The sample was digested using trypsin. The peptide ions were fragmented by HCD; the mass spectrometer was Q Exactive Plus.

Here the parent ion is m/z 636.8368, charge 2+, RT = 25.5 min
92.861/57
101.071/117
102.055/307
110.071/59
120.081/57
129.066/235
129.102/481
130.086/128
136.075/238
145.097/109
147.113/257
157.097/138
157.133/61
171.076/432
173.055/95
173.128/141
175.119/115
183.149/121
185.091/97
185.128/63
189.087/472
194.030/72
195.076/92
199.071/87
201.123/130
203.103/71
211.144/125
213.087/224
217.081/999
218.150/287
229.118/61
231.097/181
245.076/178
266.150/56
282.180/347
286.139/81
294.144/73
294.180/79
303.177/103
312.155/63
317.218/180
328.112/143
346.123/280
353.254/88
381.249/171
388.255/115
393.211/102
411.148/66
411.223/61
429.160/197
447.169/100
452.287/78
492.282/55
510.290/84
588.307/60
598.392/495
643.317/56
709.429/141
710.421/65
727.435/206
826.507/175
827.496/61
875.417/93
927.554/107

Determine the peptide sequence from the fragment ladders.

Charge 2+ and m/z 636.8368 put the neutral mass of the precursor at 1271.659 Da.

y series, read from the C-terminus, beginning at water plus a proton (19.018):
y1 147.113: +128.095 = K
y2 218.150: +71.037 = A
y3 317.218: +99.068 = V
y4 388.255: +71.037 = A
y6 598.392: +210.137 = a gap, perhaps L/I + P
y7 727.435: +129.043 = E
y8 826.507: +99.072 = V
y9 927.554: +101.047 = T
What is left from the last y ion to MH+: 345.11 = a gap, not read here

From the N-terminus, the b series, with one proton (1.007) as its origin:
b2 217.081: +216.074 = a gap, perhaps D + T, or E + S
b3 346.123: +129.042 = E
b4 447.169: +101.046 = T

Sequence with mass gaps: [216.074]ETVE[210.137]AVAK.

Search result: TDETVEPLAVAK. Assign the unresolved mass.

216.074 Da is TD, whose residues add up to 216.075.
210.137 Da is PL, whose residues add up to 210.137.
Its calculated mass is 1271.661 Da, and the precursor gives 1271.659.

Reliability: high, 99%
Assigned peaks:
- b2, 217.081
- y6, 598.392
- y1-H2O, 129.102
- a2, 189.087
- int. PLA, 282.180
- imm(E), 102.055
- y2, 218.150
- b3, 346.123
- y1, 147.113
- int. ET-H2O, 213.087
- y7, 727.435
- b4-H2O, 429.160
- int. ET, 231.097
- y3, 317.218
- int. DE, 245.076
- y8, 826.507
- int. PLAV, 381.249
- b3-H2O, 328.112
- y7-H2O, 709.429
- y2-NH3, 201.123
- y1-NH3, 130.086
- int. PL, 211.144
- int. PL-CO, 183.149
- y4, 388.255
- y9, 927.554
- b4, 447.169
- b2-H2O, 199.071
- int. PLAVA, 452.287
- int. ET-CO, 203.103
- int. LA, 185.128
- int. EPLA, 411.223
- int. VE, 229.118
- int. LA-CO, 157.133